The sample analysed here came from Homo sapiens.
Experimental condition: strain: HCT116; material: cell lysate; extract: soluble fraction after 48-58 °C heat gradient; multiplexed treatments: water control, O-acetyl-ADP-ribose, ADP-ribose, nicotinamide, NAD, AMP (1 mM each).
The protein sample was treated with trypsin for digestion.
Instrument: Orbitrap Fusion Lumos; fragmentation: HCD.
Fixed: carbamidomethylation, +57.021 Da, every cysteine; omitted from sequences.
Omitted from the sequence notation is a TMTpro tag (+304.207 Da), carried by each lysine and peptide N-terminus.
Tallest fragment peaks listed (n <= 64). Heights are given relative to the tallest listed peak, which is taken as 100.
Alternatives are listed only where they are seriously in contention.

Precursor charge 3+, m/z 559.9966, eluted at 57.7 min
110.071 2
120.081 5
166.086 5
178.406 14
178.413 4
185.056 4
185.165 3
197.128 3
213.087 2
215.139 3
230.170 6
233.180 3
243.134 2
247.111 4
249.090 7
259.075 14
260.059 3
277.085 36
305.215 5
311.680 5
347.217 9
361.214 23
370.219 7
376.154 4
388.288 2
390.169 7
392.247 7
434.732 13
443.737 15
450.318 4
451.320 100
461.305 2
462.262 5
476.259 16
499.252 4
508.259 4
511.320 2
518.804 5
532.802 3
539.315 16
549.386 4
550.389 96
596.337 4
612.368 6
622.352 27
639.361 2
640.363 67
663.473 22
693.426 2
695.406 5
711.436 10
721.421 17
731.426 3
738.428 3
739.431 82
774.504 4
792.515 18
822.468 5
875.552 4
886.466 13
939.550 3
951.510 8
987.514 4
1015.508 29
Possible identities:
#1 SFTVM[Oxidation]ELVK, probability 99%
PTMs: oxidation on M5 | Formula: C64[13C]14H130N12[15N]4O21S | Monoisotopic mass: 1676.9668 Da | Share of listed intensity explained: 77% | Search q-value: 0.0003 | Taxon: Homo sapiens | Stretches of unproven order: none
Explained peaks: 451.320 is y1 | 550.389 is y2 | 739.431 is b4 | 640.363 is b3 | 277.085 is M[Oxidation]E internal | 1015.508 is b6 | 622.352 is b3-H2O | 663.473 is y3 | 792.515 is y4 | 721.421 is b4-H2O | 539.315 is b2 | 259.075 is M[Oxidation]E-H2O internal | 886.466 is b5 | 711.436 is a4 | 951.510 is b6-CH4SO | 390.169 is M[Oxidation]EL internal | 392.247 is b1 | 249.090 is M[Oxidation]E-CO internal | 612.368 is a3 | 120.081 is imm(F) | 305.215 is intact tag | 822.468 is b5-CH4SO | 376.154 is VM[Oxidation]E internal | 774.504 is y4-H2O | 875.552 is y5-CH4SO | 987.514 is a6 | 247.111 is VM[Oxidation] internal | 215.139 is EL-CO internal | 939.550 is y5 | 243.134 is EL internal | 511.320 is a2